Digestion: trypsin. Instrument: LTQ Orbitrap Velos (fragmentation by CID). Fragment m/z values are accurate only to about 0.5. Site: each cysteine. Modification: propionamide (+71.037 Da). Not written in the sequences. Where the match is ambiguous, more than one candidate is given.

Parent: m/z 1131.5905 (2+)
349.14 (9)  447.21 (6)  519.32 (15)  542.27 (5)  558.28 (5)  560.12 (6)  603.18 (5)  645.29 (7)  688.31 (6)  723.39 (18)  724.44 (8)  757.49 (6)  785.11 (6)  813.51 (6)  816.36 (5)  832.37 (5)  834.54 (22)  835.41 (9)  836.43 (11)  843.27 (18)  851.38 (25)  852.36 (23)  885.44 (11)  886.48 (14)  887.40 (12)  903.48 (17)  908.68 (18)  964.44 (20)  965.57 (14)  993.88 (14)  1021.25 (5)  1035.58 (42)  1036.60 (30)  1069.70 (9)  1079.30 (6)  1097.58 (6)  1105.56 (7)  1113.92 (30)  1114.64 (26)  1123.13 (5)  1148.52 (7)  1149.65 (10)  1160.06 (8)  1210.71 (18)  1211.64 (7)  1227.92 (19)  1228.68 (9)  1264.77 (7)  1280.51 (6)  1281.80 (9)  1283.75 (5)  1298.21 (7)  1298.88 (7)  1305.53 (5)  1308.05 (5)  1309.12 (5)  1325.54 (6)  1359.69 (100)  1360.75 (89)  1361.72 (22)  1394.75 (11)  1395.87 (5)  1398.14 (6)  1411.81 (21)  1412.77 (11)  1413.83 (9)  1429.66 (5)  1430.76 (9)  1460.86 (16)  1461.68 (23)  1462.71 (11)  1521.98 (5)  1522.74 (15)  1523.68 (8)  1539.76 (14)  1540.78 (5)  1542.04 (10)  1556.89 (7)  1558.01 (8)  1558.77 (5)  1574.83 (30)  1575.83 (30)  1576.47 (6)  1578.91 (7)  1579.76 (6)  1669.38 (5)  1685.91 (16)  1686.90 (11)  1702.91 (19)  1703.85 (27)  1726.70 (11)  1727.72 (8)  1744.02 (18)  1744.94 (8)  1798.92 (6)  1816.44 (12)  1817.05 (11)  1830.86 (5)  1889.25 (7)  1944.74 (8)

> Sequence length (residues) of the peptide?
21 residues long.

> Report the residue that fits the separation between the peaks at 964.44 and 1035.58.
Observed 71.14, residue mass 71.04, matched to alanine (A).

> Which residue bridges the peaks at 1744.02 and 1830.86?
Observed 86.84, residue mass 87.03, matched to serine (S).

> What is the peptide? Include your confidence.
#1 FEAVIQNTPNIAIQGFSLDGK (firm)

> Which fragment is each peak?
447.21 (b4), 519.32 (y5), 542.27 (b5-H2O), 688.31 (b6), 723.39 (y7), 724.44 (y7 13C), 851.38 (y8), 885.44 (b8-H2O), 886.48 (b8-NH3), 903.48 (b8), 908.68 (y17²⁺), 964.44 (y9), 965.57 (y9 13C), 1035.58 (y10), 1036.60 (y10 13C), 1097.58 (b10-NH3), 1114.64 (b10), 1148.52 (y11), 1210.71 (b11-NH3), 1211.64 (b11-NH3 13C), 1359.69 (y13), 1360.75 (y13 13C), 1394.75 (b13-NH3), 1395.87 (b13-NH3 13C), 1411.81 (b13), 1412.77 (b13 13C), 1460.86 (y14), 1521.98 (b14-H2O), 1522.74 (b14-NH3), 1523.68 (b14-NH3 13C), 1539.76 (b14), 1540.78 (b14 13C), 1556.89 (y15-H2O), 1574.83 (y15), 1575.83 (y15 13C), 1578.91 (b15-H2O), 1685.91 (y16-NH3), 1686.90 (y16-NH3 13C), 1702.91 (y16), 1744.02 (b16), 1744.94 (b16 13C), 1798.92 (y17-NH3), 1830.86 (b17)

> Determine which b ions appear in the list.
b4, b6, b8, b10, b13, b14, b16 and b17.

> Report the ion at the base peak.
Assignment for m/z 1359.69: y13, i.e. the last 13 residues (PNIAIQGFSLDGK), charge 1+.

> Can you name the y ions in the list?
y5, y7, y8, y9, y10, y11, y13, y14, y15, y16 and y17.

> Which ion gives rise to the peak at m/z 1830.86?
m/z: 1830.86 | Ion: b17 | Description: the first 17 residues (FEAVIQNTPNIAIQGFS), charge 1+